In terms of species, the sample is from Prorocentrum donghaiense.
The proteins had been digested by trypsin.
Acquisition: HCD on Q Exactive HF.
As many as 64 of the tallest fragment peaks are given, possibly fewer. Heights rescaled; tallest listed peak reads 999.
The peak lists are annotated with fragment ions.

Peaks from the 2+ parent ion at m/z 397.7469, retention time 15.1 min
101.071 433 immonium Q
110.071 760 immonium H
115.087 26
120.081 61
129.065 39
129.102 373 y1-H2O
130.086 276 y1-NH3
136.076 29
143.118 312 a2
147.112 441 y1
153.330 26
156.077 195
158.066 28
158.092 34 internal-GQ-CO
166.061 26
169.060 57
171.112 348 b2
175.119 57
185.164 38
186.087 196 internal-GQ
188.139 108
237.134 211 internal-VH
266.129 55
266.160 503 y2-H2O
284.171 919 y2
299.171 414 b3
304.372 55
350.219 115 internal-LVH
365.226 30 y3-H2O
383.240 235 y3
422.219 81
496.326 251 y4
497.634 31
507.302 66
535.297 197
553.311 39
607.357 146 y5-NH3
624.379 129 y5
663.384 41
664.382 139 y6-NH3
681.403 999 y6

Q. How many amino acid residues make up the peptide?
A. It contains 7 residues.

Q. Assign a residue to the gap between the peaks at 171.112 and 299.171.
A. A difference of 128.059 is observed; it matches glutamine (Q), residue mass 128.059.

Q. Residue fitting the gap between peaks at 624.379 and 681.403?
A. Measured gap 57.024 versus residue mass 57.021: a match to glycine (G).

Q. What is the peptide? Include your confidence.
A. LGQLVHK (99%)

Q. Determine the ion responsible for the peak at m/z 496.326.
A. The identity of the m/z 496.326 peak is y4: the last 4 residues (LVHK), charge 1+.

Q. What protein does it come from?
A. 60S ribosomal protein L7a (PCOR1329_LOCUS33567, A0ABN9SXP3, Prorocentrum cordatum), residues 210 to 216; number of other genes with the same peptide: 5.